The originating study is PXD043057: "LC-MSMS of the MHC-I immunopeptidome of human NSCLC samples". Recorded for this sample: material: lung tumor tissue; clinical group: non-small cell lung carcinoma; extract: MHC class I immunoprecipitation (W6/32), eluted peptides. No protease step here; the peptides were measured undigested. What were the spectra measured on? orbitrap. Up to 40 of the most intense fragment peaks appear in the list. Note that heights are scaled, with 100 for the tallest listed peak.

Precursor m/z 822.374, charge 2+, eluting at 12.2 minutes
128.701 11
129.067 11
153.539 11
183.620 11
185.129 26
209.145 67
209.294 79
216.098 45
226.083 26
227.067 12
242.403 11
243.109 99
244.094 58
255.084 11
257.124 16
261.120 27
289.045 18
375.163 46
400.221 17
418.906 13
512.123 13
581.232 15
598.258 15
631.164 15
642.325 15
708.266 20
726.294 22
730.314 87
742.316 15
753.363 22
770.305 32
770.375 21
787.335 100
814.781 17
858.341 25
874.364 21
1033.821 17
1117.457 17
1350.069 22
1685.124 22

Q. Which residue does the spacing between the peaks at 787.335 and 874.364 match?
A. The match is serine (S): gap 87.029, residue mass 87.032.

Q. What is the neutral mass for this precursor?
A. Result 1642.733 Da; calc: (m/z − 1.00728) × 2.

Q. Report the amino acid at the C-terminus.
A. N, asparagine.

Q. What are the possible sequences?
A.
- LASQQNQSGPSGNNQN - firm, 99%

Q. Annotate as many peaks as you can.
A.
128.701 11 ?
129.067 11 ?
153.539 11 ?
183.620 11 ?
185.129 26 b2
209.145 67 ?
209.294 79 ?
216.098 45 internal SQ
226.083 26 ?
227.067 12 ?
242.403 11 ?
243.109 99 y2-H2O
244.094 58 y2-NH3
255.084 11 ?
257.124 16 internal QQ
261.120 27 y2
289.045 18 ?
375.163 46 y3
400.221 17 b4
418.906 13 ?
512.123 13 ?
581.232 15 ?
598.258 15 internal PSGNNQ
631.164 15 ?
642.325 15 b6
708.266 20 ?
726.294 22 ?
730.314 87 y7
742.316 15 ?
753.363 22 ?
770.305 32 y8-NH3
770.375 21 b7
787.335 100 y8
814.781 17 ?
858.341 25 ?
874.364 21 y9
1033.821 17 ?
1117.457 17 ?
1350.069 22 ?
1685.124 22 ?

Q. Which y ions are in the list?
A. y2, y3, y7, y8 and y9.

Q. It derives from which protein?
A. TAR DNA-binding protein 43 (TARDBP, Q13148), residues 340 to 355.

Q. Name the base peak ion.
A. mz=787.335; ion=y8; description=the last 8 residues (GPSGNNQN), charge 1+